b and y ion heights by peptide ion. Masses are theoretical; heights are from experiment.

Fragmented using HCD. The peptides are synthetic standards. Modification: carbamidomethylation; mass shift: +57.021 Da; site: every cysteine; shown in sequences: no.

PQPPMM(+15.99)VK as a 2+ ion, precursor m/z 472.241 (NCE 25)
<pre>
	147.113 | 1 "y1+"
	226.119 | 54 "b2+"
	246.181 | 1 "y2+"
	311.159 | 1 "y5++"
	323.171 | 1 "b3+"
	359.685 | 12 "y6++"
	393.217 | 1 "y3+"
	524.257 | 1 "y4+"
	621.310 | 5 "y5+"
	698.300 | 1 "b6+"
	718.363 | 100 "y6+"
	797.368 | 1 "b7+"
	846.421 | 1 "y7+"
</pre>

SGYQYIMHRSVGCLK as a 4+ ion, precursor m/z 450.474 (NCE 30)
<pre>
	145.061 | 22 "b2+"
	147.113 | 28 "y1+"
	260.197 | 10 "y2+"
	308.124 | 4 "b3+"
	319.508 | 4 "y8+++"
	363.188 | 3 "y9+++"
	410.229 | 12 "y7++"
	420.228 | 3 "y3+"
	436.183 | 9 "b4+"
	477.249 | 15 "y4+"
	478.758 | 42 "y8++"
	544.279 | 100 "y9++"
	552.278 | 7 "y13+++"
	571.285 | 7 "y14+++"
	599.246 | 3 "b5+"
	600.821 | 48 "y10++"
	663.349 | 8 "y6+"
	682.352 | 95 "y11++"
	746.382 | 33 "y12++"
	819.451 | 3 "y7+"
	956.509 | 7 "y8+"
	1087.550 | 4 "y9+"
</pre>

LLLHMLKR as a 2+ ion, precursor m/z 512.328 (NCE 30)
<pre>
	175.119 | 50 "y1+"
	227.175 | 100 "b2+"
	342.702 | 42 "y5++"
	399.244 | 48 "y6++"
	416.298 | 28 "y3+"
	547.338 | 44 "y4+"
	684.397 | 78 "y5+"
</pre>